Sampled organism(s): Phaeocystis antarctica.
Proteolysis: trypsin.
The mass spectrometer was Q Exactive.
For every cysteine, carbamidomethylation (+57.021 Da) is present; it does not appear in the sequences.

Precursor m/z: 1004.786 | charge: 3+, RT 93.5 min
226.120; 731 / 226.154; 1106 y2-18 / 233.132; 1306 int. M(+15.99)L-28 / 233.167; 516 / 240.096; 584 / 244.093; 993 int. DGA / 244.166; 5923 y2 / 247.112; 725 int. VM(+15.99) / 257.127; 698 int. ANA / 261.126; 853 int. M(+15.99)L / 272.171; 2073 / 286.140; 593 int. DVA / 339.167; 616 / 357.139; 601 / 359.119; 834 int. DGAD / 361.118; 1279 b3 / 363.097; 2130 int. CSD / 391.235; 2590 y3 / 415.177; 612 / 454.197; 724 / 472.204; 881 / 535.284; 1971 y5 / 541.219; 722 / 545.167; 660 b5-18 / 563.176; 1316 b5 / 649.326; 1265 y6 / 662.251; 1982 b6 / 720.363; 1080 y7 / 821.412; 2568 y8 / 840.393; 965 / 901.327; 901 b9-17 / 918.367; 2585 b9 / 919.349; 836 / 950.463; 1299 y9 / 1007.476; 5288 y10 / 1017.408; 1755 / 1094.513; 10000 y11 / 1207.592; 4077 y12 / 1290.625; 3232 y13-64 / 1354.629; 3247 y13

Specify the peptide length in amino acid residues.
The peptide is 30 residues long.

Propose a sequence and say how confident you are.
AECSDVANAVLDGADAVM(+15.99)LSGETANGSFPK, fairly high, 90%

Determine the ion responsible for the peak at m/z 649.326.
The annotation at m/z 649.326 is y6, which stands for the last 6 residues (NGSFPK), charge 1+.

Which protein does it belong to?
Pyruvate kinase (PANT1444_LOCUS8040, A0A7S0EFE3), residues 299 to 328; it is shared, with other genes numbering 1.

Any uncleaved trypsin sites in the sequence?
No missed sites.

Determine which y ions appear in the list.
y2, y3, y5, y6, y7, y8, y9, y10, y11, y12 and y13.